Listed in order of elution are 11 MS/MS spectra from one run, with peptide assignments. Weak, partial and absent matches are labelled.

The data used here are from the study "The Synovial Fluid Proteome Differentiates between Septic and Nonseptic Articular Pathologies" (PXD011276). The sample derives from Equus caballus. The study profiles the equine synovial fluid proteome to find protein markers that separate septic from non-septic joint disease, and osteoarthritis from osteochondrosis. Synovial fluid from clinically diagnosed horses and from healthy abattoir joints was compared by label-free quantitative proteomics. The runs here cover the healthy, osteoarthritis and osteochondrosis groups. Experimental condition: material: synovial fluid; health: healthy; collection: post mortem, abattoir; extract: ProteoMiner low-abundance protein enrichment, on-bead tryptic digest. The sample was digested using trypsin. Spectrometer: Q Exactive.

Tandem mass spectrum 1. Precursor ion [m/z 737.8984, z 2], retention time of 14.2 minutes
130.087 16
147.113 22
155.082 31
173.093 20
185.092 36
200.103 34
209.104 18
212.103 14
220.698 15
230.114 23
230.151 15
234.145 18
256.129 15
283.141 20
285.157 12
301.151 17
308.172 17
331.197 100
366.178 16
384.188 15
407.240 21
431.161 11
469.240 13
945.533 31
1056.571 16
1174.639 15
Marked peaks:
y3 331.197
int. PS 185.092
b3 200.103
int. AT-H2O 155.082
y9 945.533
int. TQ 230.114
y1 147.113
int. AT 173.093
b4-H2O 283.141
y2 234.145
b4 301.151
y1-NH3 130.087
y10-NH3 1056.571
int. TK 230.151
y11 1174.639
b5-H2O 384.188
int. TQ-H2O 212.103
int. QGV 285.157
Sequence: GAATTQGVQTTKPSK, 0.90

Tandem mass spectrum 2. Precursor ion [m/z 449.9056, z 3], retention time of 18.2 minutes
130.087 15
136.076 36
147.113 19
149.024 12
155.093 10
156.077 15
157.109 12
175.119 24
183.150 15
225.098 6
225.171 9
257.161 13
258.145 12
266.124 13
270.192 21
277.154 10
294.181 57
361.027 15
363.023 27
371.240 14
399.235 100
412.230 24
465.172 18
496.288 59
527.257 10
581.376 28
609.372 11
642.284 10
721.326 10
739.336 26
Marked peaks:
b3 399.235
b4 496.288
a5 581.376
y6 739.336
y3 412.230
b2 270.192
y1 147.113
int. PDN[Deamidated]H 465.172
y1-NH3 130.087
a3 371.240
int. HQ 266.124
y2-H2O 257.161
y2-NH3 258.145
b5 609.372
y5 642.284
y4 527.257
y6-H2O 721.326
Sequence: RIEPIPDN[Deamidated]HQK, 0.98

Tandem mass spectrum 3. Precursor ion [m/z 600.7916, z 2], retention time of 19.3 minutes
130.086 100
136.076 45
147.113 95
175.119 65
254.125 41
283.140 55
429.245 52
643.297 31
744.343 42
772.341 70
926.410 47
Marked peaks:
y1-NH3 130.086
y1 147.113
b5 772.341
int. PGQ 283.140
y4 429.245
b7 926.410
y6 744.343
b2-NH3 254.125
b4 643.297
Sequence: NRWE[Carbamidomethyl]EPGQK, 0.40 or [Carbamidomethyl]-NRWEEPGQK, 0.35

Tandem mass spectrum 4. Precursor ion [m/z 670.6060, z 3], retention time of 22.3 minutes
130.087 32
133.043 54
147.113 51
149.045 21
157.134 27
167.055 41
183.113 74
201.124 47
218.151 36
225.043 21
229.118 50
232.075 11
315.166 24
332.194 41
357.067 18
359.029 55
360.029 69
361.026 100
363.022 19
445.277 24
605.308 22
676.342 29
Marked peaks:
C(cam) immonium 133.043
y1 147.113
b2 229.118
a2 201.124
y3 332.194
y2 218.151
y1-NH3 130.087
y6 676.342
y3-NH3 315.166
y4 445.277
y5 605.308
int. AC[Carbamidomethyl] 232.075
Sequence: LDEC[Carbamidomethyl]C[Carbamidomethyl]HSEDSTAC[Carbamidomethyl]LNAK, 0.90

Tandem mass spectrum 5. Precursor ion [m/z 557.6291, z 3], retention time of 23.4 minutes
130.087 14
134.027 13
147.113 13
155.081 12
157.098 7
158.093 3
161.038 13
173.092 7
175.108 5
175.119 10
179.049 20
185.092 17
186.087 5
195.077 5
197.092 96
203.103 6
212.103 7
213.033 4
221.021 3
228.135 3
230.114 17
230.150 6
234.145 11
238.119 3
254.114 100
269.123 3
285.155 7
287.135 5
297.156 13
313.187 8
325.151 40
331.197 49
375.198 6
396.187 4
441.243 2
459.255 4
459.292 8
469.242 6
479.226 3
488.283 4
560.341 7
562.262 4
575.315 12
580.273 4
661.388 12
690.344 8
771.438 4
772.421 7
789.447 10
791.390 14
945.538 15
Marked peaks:
b3 254.114
b2 197.092
y3 331.197
b4 325.151
int. PS 185.092
int. TQ 230.114
y9 945.538
y1-NH3 130.087
y1 147.113
a4 297.156
int. AT-H2O 155.081
y6 661.388
y2 234.145
y7 789.447
y4 459.292
y3-H2O 313.187
y7-NH3 772.421
int. QGV 285.155
int. AT 173.092
y3-H2O++ 157.098
y5 560.341
int. TQ-H2O 212.103
y4++ 230.150
int. TT 203.103
int. TQG 287.135
int. QG 186.087
int. TT-CO 175.108
b5 396.187
b7-H2O 580.273
y7-H2O 771.438
int. QTTK 459.255
b6-H2O 479.226
int. VQ 228.135
int. QG-CO 158.093
int. TQG-H2O 269.123
Sequence: VN[Ammonia-loss]GAATTQGVQTTKPSK, 0.75

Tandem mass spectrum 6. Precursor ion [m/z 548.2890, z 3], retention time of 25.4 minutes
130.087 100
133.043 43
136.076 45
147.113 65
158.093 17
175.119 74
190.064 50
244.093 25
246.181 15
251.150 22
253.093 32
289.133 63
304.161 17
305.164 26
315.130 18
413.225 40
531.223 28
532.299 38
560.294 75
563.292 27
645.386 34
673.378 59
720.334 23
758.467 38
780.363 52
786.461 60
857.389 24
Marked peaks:
y1-NH3 130.087
b4 560.294
y1 147.113
b6 786.461
b5 673.378
C(cam) immonium 133.043
b3 413.225
a6 758.467
a4 532.299
a5 645.386
int. HD 253.093
int. DQ 244.093
y7 857.389
y6 720.334
int. LH 251.150
int. DQA 315.130
y2 246.181
Sequence: [Carbamidomethyl]-RAQFILHDQAC[Carbamidomethyl]VK, 0.70

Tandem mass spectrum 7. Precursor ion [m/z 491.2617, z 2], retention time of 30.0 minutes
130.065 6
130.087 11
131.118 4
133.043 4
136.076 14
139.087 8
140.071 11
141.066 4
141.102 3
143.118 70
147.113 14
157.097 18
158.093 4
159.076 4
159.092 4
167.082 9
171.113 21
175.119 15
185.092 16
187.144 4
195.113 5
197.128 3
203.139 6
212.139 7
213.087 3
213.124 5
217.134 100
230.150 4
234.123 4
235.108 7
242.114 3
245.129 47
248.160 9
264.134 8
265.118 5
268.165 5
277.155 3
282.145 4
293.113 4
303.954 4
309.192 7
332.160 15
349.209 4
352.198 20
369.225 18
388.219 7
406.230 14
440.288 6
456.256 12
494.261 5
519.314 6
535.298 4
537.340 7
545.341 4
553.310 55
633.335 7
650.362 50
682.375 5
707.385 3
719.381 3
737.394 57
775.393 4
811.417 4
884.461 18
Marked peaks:
a2 217.134
y7 737.394
y5 553.310
y6 650.362
b2 245.129
y3-NH3 352.198
y3 369.225
int. SP-CO 157.097
y8 884.461
int. SP 185.092
y1 175.119
b3 332.160
y4 456.256
int. SP-H2O 167.082
int. SPP-H2O 264.134
int. FS 235.108
y6-NH3 633.335
int. PP 195.113
y5-H2O 535.298
int. SPP 282.145
y1-NH3 158.093
y7-H2O 719.381
y5++ 277.155
Sequence: PFSPPSPPR, 0.99

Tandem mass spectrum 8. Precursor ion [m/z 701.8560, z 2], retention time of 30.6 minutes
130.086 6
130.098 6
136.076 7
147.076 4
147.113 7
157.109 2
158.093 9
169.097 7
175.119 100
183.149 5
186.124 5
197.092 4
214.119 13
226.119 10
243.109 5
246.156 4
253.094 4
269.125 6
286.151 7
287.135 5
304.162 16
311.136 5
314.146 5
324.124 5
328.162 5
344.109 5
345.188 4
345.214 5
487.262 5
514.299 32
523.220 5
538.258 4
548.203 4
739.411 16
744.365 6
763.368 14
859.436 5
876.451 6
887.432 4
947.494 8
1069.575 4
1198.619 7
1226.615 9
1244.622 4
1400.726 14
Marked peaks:
y1 175.119
y6 763.368
b2 214.119
int. PQ 226.119
y1-NH3 158.093
y8 947.494
y7 876.451
a2 186.124
int. NQ 243.109
int. NQA 314.146
b3 328.162
b3-NH3 311.136
b2-NH3 197.092
y4 538.258
y1-H2O 157.109
Sequence: VNNQALPQPIER with an aluminium ion in place of three protons (+23.958 Da) (unlocalised), 0.90

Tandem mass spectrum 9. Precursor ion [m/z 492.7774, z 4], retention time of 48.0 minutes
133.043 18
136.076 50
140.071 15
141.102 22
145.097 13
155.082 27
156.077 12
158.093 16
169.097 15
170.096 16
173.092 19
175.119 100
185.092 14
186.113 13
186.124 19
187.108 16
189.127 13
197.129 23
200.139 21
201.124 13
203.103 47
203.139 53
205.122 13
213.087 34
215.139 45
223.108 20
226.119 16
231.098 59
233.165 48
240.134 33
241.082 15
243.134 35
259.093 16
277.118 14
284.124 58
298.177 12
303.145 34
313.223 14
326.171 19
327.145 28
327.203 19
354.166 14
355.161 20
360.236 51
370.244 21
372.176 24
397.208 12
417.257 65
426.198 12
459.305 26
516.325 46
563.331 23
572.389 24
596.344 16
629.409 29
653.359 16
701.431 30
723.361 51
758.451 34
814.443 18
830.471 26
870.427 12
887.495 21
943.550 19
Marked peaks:
y1 175.119
int. PDA 284.124
y3 360.236
b2-NH3 240.134
y6 701.431
y7 830.471
y4 459.305
y5 572.389
int. ELE 372.176
b3 370.244
int. PDAA 355.161
y8 943.550
int. LPD 326.171
y1-NH3 158.093
b6 653.359
int. ELE-H2O 354.166
int. LPDA 397.208
int. PDAAA 426.198
Sequence: [Carbamidomethyl]-AKLPDAAATELEELVGKR, 0.30

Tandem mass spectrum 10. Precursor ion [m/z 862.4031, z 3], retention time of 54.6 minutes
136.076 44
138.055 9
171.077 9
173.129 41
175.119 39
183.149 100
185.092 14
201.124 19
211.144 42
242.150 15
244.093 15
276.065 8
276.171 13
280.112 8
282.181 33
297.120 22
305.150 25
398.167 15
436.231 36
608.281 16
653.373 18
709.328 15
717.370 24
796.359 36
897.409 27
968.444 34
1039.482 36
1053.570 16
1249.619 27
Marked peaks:
int. PL-CO 183.149
int. PL 211.144
a2 173.129
y1 175.119
y10 1039.482
y3 436.231
y7 796.359
y9 968.444
int. PLA 282.181
y12 1249.619
y8 897.409
b2 201.124
y5 608.281
y6 709.328
int. QD 244.093
int. LQ 242.150
int. DC[Carbamidomethyl] 276.065
Sequence: SLQDC[Carbamidomethyl]FLQQSEPLAATSTGDFNR, 0.90

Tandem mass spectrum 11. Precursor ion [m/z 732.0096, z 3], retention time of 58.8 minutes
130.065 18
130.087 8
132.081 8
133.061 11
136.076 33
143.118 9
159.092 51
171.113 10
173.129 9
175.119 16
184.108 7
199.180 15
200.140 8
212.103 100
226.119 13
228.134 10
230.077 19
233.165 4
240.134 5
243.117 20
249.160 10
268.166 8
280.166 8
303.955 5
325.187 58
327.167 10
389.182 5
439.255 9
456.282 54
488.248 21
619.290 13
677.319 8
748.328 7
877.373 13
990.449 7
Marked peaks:
W immonium 159.092
Y immonium 136.076
y4 488.248
y1 175.119
y7 877.373
b2 226.119
y5 619.290
y6 748.328
y8 990.449
b3 389.182
Sequence: PQYLLDSNSWIEEMPSER, 0.90